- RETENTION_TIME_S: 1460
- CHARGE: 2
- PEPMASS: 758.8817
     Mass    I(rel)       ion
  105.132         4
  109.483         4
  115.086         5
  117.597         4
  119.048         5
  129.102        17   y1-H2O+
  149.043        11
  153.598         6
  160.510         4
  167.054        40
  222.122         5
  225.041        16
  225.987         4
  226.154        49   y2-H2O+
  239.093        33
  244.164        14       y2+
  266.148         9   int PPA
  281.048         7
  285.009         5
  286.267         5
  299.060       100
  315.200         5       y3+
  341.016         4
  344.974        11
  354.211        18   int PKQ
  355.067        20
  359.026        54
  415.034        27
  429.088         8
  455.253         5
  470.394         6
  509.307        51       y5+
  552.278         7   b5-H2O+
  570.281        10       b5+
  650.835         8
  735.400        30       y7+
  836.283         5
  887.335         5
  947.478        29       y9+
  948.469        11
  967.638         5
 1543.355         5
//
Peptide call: DTPKQPDPEPPAPK
Certainty: highly likely, 90%
Mods: none
Molecular formula: C67H105N17O23
Monoisotopic mass: 1515.7569 Da
Explained intensity: 36%
Backbone bonds with an ion: 5 of 13
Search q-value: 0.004
From protein: Uncharacterized protein (NITMOv2_0685, A0A0K2G822)
Organism: Nitrospira moscoviensis
Neutral mass: 1515.749 Da
Termini: one end was not made by the enzyme
Residues whose order the peaks leave open: D1-Q5, P6-D7, P8-E9, P13-K14

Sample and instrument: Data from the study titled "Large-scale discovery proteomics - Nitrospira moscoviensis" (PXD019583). The sample was prepared from Nitrospira moscoviensis. Recorded for this sample: run type: fraction series; strain: M-1; genome: NZ_CP011801.1; material: cells; medium: NOB mineral salts medium with nitrite; setting: membrane bioreactor, steady state; extract: soluble protein fraction, high pH reversed-phase fractionated; fraction: high pH fraction 2. Enzyme used for proteolysis: trypsin. Measured on Q Exactive.